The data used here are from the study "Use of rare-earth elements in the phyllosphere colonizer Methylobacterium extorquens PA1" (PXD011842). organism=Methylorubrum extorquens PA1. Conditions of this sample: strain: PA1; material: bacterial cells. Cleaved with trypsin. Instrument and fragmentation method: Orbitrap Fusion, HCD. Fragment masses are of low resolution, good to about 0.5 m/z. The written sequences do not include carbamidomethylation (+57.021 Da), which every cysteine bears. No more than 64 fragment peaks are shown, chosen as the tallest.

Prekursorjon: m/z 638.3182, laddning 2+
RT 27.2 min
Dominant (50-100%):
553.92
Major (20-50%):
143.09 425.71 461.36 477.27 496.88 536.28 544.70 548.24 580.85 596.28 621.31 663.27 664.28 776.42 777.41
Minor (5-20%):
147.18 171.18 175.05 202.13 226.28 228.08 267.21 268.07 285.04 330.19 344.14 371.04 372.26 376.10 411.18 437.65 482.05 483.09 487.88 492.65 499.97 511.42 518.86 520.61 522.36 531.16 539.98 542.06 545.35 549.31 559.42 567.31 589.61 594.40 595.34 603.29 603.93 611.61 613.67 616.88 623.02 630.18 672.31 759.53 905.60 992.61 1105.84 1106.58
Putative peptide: GINSQLDATSNR - 0.99
PTMs: none
Molecular formula: C50H86N18O21
Calculated monoisotopic mass: 1274.6215 Da
Error: +0.3 ppm
Backbone bonds with an ion: 9 of 11
Peak annotations: 175.05 [y1] | 376.10 [y3] | 477.27 [y4] | 548.24 [y5] | 663.27 [y6] | 776.42 [y7] | 171.18 [b2] | 285.04 [b3] | 372.26 [b4] | 759.53 [y7-NH3] | 267.21 [b3-H2O] | 596.28 [b6-NH3] | 143.09 [a2] | 344.14 [a4] | 549.31 [y5 M+1] | 777.41 [y7 M+1]